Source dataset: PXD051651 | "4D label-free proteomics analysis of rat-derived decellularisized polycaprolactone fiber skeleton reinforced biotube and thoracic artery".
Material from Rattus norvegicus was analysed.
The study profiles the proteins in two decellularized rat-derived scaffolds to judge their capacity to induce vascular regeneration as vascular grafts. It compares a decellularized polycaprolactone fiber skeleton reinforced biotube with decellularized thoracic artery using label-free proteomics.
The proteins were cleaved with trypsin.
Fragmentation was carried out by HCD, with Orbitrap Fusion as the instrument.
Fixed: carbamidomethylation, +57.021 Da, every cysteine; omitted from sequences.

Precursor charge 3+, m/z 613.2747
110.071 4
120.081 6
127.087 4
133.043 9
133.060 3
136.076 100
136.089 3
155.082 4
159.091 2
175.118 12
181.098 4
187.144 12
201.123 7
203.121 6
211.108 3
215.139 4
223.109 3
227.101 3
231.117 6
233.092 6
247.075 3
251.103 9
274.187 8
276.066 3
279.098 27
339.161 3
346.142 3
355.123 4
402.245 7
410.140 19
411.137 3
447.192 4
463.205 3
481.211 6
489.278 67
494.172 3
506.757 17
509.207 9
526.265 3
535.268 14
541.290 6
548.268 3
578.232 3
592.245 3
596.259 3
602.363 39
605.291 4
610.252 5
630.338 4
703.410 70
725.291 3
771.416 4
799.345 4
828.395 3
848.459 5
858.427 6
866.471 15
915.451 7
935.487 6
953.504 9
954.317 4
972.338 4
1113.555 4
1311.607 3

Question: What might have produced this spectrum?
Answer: YDMVTDCSYTISQVR
Est. probability: 99%
Other possibilities: none close

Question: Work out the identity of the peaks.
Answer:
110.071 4 n/a
120.081 6 n/a
127.087 4 n/a
133.043 9 imm(C(cam))
133.060 3 n/a
136.076 100 imm(Y)
136.089 3 n/a
155.082 4 n/a
159.091 2 n/a
175.118 12 y1
181.098 4 n/a
187.144 12 internal TI-CO
201.123 7 internal VT
203.121 6 internal MV-CO
211.108 3 n/a
215.139 4 internal TI
223.109 3 n/a
227.101 3 n/a
231.117 6 internal MV
233.092 6 n/a
247.075 3 internal DM
251.103 9 a2
274.187 8 y2
276.066 3 internal DC
279.098 27 b2
339.161 3 n/a
346.142 3 internal DMV
355.123 4 n/a
402.245 7 y3
410.140 19 b3
411.137 3 n/a
447.192 4 internal DMVT
463.205 3 n/a
481.211 6 a4
489.278 67 y4
494.172 3 n/a
506.757 17 n/a
509.207 9 b4
526.265 3 n/a
535.268 14 n/a
541.290 6 n/a
548.268 3 y9-H2O^2
578.232 3 n/a
592.245 3 b5-H2O
596.259 3 n/a
602.363 39 y5
605.291 4 n/a
610.252 5 b5
630.338 4 n/a
703.410 70 y6
725.291 3 n/a
771.416 4 n/a
799.345 4 n/a
828.395 3 n/a
848.459 5 y7-H2O
858.427 6 n/a
866.471 15 y7
915.451 7 n/a
935.487 6 y8-H2O
953.504 9 y8
954.317 4 n/a
972.338 4 b8
1113.555 4 n/a
1311.607 3 y11-H2O

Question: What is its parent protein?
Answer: Olfactomedin-like protein 3 (Olfml3, B0BNI5), residues 129 to 143.